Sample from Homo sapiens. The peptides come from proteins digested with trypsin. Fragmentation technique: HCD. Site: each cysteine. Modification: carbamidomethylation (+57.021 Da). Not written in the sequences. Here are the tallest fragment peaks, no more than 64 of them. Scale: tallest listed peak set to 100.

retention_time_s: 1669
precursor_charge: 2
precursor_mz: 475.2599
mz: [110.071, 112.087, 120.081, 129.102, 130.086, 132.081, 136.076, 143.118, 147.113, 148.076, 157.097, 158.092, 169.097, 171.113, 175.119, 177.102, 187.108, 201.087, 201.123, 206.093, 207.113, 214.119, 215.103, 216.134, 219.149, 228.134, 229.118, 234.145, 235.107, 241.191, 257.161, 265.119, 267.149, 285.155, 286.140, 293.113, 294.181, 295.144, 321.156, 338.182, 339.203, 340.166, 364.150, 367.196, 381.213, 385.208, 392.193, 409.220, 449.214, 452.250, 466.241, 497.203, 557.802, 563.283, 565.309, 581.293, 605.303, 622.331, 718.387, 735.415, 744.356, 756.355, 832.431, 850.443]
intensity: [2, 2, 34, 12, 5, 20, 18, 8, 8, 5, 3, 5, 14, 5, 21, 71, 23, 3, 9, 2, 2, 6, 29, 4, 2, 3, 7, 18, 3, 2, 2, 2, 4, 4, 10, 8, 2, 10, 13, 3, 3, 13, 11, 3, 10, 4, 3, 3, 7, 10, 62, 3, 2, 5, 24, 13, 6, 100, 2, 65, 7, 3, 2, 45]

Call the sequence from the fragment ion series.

For the precursor at m/z 475.2599 in charge state 2+, the neutral mass is 948.505 Da.

The y ions, taken from the C-terminus, build up from water plus a proton (19.018):
y1 175.119: +156.101 = R
y2 338.182: +163.063 = Y
y3 409.220: +71.038 = A
y4 466.241: +57.021 = G
y5 565.309: +99.068 = V
y6 622.331: +57.022 = G
y7 735.415: +113.084 = L/I
y8 850.443: +115.028 = a gap consistent with D
MH+ minus the last y ion: 99.07 = V

b-ion series, N-terminus onward, starting at 1.007 (a proton):
b2 215.103: +214.096 = a gap that fits D + V (order open)
b4 385.208: +170.105 = a gap that fits A + V, or G + L/I (order open)

From these steps alone: V<gap 115.028>LGVGAYR. Read L as L or I.

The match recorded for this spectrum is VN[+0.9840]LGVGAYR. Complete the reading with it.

N[+0.9840] weighs 115.027, for the gap of 115.028.
Its calculated mass is 948.503 Da, and the precursor gives 948.505.

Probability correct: 99%
Marked peaks:
ion	m/z
y6	622.33
y7	735.42
y4	466.24
y8	850.44
b2	215.10
y5	565.31
a2	187.11
y1	175.12
Imm-Y	136.08
y2-NH3	321.16
int GV-CO	129.10
int N[+0.9840]LG	286.14
int N[+0.9840]L-CO	201.12
int LG-CO	143.12
int N[+0.9840]L	229.12
y4-NH3	449.21
y6-NH3	605.30
int GVG	214.12
y1-NH3	158.09
int LG	171.11
int GVGA	285.16
b4	385.21
b4-H2O	367.20
y3	409.22
int AY	235.11
y2	338.18
int GV	157.10
y3-NH3	392.19
int VGA	228.13
int AY-CO	207.11
Imm-R-NH3	112.09
y7-NH3	718.39